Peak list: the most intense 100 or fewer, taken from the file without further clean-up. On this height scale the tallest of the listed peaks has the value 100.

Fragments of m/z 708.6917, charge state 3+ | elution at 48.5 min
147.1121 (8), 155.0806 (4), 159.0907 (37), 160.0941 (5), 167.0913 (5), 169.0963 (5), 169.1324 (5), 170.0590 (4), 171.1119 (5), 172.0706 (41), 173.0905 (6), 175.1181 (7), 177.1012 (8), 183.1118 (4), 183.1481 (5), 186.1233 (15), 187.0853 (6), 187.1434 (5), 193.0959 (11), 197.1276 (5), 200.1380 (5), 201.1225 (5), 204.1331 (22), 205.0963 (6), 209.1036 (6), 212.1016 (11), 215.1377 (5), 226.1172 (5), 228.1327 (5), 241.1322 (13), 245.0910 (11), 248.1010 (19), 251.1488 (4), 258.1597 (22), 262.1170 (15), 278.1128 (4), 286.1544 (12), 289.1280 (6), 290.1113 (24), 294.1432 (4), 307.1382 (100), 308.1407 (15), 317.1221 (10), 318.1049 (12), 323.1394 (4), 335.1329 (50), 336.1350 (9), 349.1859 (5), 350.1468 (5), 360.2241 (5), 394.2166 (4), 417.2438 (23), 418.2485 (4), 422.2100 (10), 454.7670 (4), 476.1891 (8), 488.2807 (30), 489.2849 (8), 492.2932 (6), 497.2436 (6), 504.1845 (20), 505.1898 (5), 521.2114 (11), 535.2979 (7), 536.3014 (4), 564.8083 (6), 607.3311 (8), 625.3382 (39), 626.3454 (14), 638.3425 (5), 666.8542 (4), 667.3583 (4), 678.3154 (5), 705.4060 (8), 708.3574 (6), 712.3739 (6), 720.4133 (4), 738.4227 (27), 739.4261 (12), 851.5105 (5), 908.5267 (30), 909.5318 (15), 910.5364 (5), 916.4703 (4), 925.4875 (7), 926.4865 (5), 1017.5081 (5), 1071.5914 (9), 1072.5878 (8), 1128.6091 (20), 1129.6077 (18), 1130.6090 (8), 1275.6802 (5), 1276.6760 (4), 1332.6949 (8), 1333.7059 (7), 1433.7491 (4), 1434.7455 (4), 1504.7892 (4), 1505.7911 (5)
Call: (cam)-NYWVATGFGYGIIHAGGVGK (high)
Modifications: carbamidomethylation on the N-terminus
Chemical formula: C100H142N26O26
Calculated monoisotopic mass: 2123.0589 Da
Matched intensity: 74%
Backbone bonds with an ion: 18 of 19
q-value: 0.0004
Measured neutral mass: 2123.053 Da
Order not shown by the fragments: G17-V18
Peak identities: 147.1121: y1 +K, 204.1331: y2 +G, 360.2241: y4 +GV, 417.2438: y5 +G, 488.2807: y6 +A, 625.3382: y7 +H, 738.4227: y8 +I, 851.5105: y9 +I, 908.5267: y10 +G, 454.7670: y10^2+, 1071.5914: y11 +Y, 1128.6091: y12 +G, 564.8083: y12^2+, 1275.6802: y13 +F, 638.3425: y13^2+, 1332.6949: y14 +G, 666.8542: y14^2+, 1433.7491: y15 +T, 1504.7892: y16 +A, 172.0706: b1 +(cam)-N, 335.1329: b2 +Y, 521.2114: b3 +W, 186.1233: y2-18, 317.1221: b2-18, 318.1049: b2-17, 504.1845: b3-17, 307.1382: a2, 155.0806: internal-AT-18, 171.1119: internal-VA, 173.0905: internal-AT, 177.1012: internal-GF-28, 205.0963: internal-GF, 209.1036: internal-HA, 251.1488: internal-IH, 258.1597: internal-WV-28, 262.1170: internal-GFG, 278.1128: internal-GYG, 286.1544: internal-WV, 350.1468: internal-YW, 159.0907: W immonium, 160.0941: W immonium isotope, 308.1407: a2 isotope, 336.1350: b2 isotope, 418.2485: y5 isotope, 489.2849: y6 isotope, 505.1898: b3-17 isotope, 626.3454: y7 isotope, 667.3583: y14^2+ isotope, 739.4261: y8 isotope, 909.5318: y10 isotope, 910.5364: y10 2nd isotope, 1072.5878: y11 isotope, 1129.6077: y12 isotope, 1130.6090: y12 2nd isotope, 1276.6760: y13 isotope, 1333.7059: y14 isotope, 1434.7455: y15 isotope, 1505.7911: y16 isotope

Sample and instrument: Experimental condition: genotype: wild type. Digestion was done with trypsin. The data were collected using HCD fragmentation.